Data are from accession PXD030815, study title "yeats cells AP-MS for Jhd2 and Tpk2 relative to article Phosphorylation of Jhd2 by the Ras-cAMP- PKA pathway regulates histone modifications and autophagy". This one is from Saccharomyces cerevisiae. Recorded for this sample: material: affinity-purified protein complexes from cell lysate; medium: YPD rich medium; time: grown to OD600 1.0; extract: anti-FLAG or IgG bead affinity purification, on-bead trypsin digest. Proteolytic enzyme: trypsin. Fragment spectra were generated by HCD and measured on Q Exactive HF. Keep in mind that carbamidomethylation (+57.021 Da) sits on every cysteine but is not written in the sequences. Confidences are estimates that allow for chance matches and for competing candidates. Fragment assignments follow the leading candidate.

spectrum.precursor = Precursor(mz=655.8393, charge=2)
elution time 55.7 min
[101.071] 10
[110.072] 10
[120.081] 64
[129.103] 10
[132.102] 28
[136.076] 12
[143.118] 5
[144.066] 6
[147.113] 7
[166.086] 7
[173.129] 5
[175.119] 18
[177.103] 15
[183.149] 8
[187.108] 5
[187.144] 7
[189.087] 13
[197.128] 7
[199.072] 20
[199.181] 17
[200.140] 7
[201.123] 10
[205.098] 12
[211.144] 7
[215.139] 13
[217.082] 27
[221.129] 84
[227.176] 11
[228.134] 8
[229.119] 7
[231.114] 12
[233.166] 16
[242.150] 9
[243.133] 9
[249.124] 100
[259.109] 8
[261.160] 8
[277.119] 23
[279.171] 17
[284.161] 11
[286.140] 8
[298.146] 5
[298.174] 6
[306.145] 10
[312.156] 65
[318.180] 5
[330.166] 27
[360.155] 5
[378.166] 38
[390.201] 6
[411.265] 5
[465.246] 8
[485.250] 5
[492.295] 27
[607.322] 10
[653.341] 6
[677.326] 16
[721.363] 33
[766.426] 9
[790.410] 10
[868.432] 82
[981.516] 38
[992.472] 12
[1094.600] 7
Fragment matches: imm(F) at 120.081 | y(1) at 175.119 | a(2) at 189.087 | b(2)-H2O at 199.072 | b(2) at 217.082 | b(3)-H2O at 312.156 | AFV internal at 318.180 | b(3) at 330.166 | y(4) at 492.295 | y(5) at 607.322 | y(6) at 721.363 | y(7) at 868.432 | y(8) at 981.516 | y(9) at 1094.600
Possible peptides:
1. DTLLFNDAFVR (prob. 99%)
PTMs: none
Molecular formula: C60H91N15O18
Calculated monoisotopic mass: 1309.6667 Da
Precursor error: -2.0 ppm
Matched intensity: 39%
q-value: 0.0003
Source protein: Histone demethylase JHD2 (JHD2, P47156)
Residues: 573-583
Taxon: Saccharomyces cerevisiae
Observed mass: 1309.664 Da
Residues the ladder does not order: D1-T2, A8-V10